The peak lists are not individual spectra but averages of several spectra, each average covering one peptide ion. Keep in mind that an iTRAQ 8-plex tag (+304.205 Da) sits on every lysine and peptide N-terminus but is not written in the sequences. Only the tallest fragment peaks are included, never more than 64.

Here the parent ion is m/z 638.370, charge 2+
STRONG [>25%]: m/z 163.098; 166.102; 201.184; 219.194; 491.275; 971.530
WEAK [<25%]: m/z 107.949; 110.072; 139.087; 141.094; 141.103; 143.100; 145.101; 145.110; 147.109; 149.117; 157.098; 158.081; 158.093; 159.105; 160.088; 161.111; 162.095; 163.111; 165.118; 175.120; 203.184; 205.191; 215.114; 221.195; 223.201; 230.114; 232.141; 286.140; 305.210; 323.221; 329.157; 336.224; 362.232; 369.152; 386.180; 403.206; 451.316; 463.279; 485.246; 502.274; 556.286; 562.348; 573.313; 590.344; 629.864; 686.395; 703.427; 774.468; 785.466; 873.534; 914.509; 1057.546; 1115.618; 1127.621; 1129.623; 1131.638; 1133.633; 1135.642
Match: GEVLAVGNGR - very high
Chemical formula: C47[13C]7H94N17[15N]O17
Monoisotopic mass: 1274.7250 Da
Backbone bonds with an ion: 8 of 9
Protein's organism: Escherichia coli
Order taken from the database: G7-N8
Labelled peaks: 175.12 [y(1) +R]; 232.14 [y(2) +G]; 403.21 [y(4) +GN]; 502.27 [y(5) +V]; 573.31 [y(6) +A]; 686.40 [y(7) +L]; 785.47 [y(8) +V]; 914.51 [y(9) +E]; 362.23 [b(1) +G]; 491.28 [b(2) +E]; 590.34 [b(3) +V]; 703.43 [b(4) +L]; 774.47 [b(5) +A]; 873.53 [b(6) +V]; 158.09 [y(1)-NH3]; 215.11 [y(2)-NH3]; 329.16 [y(3)-NH3]; 386.18 [y(4)-NH3]; 485.25 [y(5)-NH3]; 556.29 [y(6)-NH3]; 463.28 [a(2)]; 562.35 [a(3)]; 629.86 [parent-NH3(2+)]; 305.21 [whole tag]

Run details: The biological source of the sample is Escherichia coli. Peptides were fragmented with HCD.